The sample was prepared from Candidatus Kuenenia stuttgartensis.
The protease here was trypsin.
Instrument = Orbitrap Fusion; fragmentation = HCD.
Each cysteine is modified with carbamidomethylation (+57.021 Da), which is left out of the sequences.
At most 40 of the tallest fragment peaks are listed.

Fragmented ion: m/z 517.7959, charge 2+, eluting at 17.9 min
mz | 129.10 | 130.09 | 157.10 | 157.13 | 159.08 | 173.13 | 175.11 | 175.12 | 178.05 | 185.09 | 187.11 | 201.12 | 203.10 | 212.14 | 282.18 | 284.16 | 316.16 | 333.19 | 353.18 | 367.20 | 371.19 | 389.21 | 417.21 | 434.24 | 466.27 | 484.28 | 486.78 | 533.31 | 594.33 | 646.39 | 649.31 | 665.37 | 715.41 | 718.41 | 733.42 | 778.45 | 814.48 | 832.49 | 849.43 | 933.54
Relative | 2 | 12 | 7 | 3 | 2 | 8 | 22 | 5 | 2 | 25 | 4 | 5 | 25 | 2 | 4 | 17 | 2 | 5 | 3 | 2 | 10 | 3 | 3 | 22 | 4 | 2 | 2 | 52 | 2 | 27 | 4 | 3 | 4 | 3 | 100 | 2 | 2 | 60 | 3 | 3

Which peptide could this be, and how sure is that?
TTVSIVTSAR [99%]

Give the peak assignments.
733.42  y7
832.49  y8
533.31  y5
646.39  y6
185.09  b2-H2O
203.10  b2
175.11  a2
434.24  y4
284.16  b3-H2O
371.19  b4-H2O
173.13  TV-CO internal
201.12  TV internal
175.12  y1
333.19  y3
187.11  VS internal
715.41  y7-H2O
389.21  b4
933.54  y9
417.21  y4-NH3
484.28  b5-H2O
159.08  SA internal
814.48  y8-H2O
316.16  y3-NH3